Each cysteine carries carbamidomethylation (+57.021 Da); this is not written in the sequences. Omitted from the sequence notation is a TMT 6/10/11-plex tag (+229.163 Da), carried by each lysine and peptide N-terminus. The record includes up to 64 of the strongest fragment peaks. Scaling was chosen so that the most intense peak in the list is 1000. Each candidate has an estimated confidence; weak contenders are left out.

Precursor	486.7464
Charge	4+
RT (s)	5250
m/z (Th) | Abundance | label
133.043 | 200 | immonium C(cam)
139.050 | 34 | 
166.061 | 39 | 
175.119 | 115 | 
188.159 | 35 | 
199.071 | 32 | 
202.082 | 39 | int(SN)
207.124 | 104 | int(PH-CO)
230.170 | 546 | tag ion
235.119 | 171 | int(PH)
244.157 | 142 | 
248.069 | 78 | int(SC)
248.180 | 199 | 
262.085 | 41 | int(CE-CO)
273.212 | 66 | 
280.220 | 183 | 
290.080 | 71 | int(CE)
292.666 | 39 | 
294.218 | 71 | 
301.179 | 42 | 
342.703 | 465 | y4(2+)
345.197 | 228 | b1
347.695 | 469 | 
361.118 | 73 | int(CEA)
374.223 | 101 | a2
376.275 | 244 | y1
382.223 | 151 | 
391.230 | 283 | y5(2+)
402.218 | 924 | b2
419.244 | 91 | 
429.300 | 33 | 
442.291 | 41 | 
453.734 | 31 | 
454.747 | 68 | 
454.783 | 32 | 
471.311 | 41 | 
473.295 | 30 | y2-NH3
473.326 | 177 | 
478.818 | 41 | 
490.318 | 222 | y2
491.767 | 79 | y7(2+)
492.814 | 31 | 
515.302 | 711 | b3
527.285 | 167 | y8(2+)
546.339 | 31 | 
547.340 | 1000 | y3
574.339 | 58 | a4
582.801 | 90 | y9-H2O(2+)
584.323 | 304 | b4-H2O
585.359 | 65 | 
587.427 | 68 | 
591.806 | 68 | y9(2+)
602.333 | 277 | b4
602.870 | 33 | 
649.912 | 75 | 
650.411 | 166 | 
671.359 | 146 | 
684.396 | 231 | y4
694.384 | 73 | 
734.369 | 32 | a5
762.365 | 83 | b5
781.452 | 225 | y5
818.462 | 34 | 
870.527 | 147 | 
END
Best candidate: DGISCEASNPHGNK
Match confidence: secure, 99%
Modified residues: only the fixed ones; Calculated mass: 1942.9573 Da; Precursor error: -0.4 ppm; Explained intensity: 70%; Cleavages seen: 12 of 13; Source protein: Basal cell adhesion molecule (BCAM, P50895); Observed mass: 1942.956 Da

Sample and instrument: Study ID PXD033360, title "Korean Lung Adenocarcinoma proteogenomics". This one is from Homo sapiens. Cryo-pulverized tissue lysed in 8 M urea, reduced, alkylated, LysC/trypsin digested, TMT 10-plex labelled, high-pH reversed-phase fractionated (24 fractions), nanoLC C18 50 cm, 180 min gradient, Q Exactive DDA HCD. Experimental condition: material: lung tissue; clinical group: never-smoker lung adenocarcinoma without EGFR or ALK alteration; extract: tryptic peptides, high-pH reversed-phase fraction, global proteome; fraction: 22. The protease used was trypsin. Instrument: Q Exactive; fragmentation: HCD.